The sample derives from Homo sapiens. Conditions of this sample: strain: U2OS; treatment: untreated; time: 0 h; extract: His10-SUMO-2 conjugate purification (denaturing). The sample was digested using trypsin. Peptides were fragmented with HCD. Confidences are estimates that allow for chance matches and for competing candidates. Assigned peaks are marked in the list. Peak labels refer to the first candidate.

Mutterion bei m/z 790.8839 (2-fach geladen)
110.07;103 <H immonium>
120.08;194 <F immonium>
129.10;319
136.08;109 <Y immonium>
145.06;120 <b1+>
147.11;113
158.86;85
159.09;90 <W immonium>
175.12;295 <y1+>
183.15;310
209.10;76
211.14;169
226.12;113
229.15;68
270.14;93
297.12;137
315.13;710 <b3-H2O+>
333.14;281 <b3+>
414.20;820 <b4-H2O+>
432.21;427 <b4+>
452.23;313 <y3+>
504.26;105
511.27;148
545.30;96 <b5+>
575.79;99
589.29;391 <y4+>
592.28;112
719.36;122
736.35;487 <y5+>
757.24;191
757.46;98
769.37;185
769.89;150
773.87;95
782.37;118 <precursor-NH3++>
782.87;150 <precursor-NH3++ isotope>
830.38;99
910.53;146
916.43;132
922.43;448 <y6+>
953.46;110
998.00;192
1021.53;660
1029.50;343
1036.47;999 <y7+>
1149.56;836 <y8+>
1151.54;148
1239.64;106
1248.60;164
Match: [Carbamyl]-TSTVINWFHNYR (firm)
Theoretical neutral mass: 1579.7532 Da
Matched intensity: 59%
Bonds covered: 9 of 11
Protein: Homeobox protein cut-like 1 (CUX1, P39880)